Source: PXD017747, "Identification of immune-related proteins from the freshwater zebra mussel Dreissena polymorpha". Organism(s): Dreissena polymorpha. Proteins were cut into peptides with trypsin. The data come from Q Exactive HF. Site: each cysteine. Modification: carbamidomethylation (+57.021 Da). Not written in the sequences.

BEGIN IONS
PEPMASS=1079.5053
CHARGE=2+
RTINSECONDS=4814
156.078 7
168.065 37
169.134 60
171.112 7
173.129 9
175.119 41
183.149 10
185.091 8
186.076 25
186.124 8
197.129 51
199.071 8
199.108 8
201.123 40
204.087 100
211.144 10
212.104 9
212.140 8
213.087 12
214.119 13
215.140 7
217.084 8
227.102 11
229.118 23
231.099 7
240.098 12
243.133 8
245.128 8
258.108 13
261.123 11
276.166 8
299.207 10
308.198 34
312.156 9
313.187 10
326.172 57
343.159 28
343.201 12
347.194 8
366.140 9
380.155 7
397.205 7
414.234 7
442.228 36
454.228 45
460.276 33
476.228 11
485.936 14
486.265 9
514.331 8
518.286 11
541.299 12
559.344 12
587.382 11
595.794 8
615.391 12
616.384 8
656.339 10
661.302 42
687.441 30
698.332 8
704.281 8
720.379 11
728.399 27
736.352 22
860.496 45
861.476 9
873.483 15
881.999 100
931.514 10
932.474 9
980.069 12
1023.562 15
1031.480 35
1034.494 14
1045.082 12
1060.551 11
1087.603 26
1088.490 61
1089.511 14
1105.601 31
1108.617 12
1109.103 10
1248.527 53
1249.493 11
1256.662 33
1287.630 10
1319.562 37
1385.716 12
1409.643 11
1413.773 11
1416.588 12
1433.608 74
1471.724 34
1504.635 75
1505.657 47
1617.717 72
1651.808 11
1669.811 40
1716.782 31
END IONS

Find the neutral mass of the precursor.
The calculation (m/z − 1.00728) × 2 returns 2156.996 Da.

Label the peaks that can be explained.
y1 at 175.119 | y3 at 476.228 | y5 at 661.302 | y8 at 1031.480 | y9 at 1088.490 | y10 at 1248.527 | y11 at 1319.562 | y12 at 1433.608 | y13 at 1504.635 | y14 at 1617.717 | y15 at 1716.782 | b2 at 229.118 | b4 at 343.159 | b5 at 442.228 | b6 at 541.299 | y12-NH3 at 1416.588 | a2 at 201.123 | a5 at 414.234 | internal GGV at 214.119 | internal GGVV at 313.187

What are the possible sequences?
DIGGVVLANACGPCIGQWDR (highly likely)

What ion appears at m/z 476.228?
The peak at m/z 476.228 is the ion y3, which here means the last 3 residues (WDR), charge 1+.

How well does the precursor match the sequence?
That is an error of -6.3 ppm, since the calculated m/z is 1079.5120.

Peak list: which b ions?
b2, b4, b5 and b6.